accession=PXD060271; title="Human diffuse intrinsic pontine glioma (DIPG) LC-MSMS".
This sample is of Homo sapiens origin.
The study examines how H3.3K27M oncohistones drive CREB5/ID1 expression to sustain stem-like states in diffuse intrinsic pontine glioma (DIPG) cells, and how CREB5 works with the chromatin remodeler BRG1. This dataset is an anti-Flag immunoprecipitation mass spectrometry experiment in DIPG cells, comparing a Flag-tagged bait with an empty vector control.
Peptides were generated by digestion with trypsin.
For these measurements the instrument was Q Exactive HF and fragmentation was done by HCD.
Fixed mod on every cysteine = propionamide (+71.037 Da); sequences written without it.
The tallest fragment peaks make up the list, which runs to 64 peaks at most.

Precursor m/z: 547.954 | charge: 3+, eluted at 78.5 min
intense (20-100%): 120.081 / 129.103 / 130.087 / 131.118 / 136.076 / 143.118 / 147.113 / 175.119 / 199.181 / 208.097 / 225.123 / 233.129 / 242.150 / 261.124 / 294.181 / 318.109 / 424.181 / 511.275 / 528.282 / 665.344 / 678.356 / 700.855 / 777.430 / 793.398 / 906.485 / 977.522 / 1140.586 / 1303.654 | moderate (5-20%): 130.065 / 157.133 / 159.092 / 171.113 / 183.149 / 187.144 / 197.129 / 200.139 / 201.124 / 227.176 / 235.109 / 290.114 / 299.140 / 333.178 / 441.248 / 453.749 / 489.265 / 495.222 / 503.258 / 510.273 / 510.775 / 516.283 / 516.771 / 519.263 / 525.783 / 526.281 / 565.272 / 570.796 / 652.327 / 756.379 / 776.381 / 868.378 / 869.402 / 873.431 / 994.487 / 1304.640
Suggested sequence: IQPYYALQHSFFK
Confidence: confident, 99%
Cleavages seen: 11 of 12
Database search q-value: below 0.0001
Source protein: Dual specificity tyrosine-phosphorylation-regulated kinase 1A (DYRK1A, Q13627)
Protein positions: 468-480
Protein's organism: Homo sapiens
Observed mass: 1640.840 Da
Order not fixed by the main ion series: I1-Q2
Ions assigned:
int(PY-28) 233.129
y9 1140.586
immonium F 120.081
int(PY) 261.124
b2 242.150
immonium Y 136.076
y1-18 129.103
y1 147.113
b2-17 225.123
y11^2+ 700.855
y5 665.344
y7 906.485
y1-17 130.087
y10 1303.654
y2 294.181
y4 528.282
y6 793.398
y10^2+ 652.327
y9^2+ 570.796
int(PYYA) 495.222
y6-17 776.381
y8^2+ 489.265
y12-17^2+ 756.379
int(YA) 235.109
y7^2+ 453.749
y5^2+ 333.178
y3 441.248
y4-18 510.273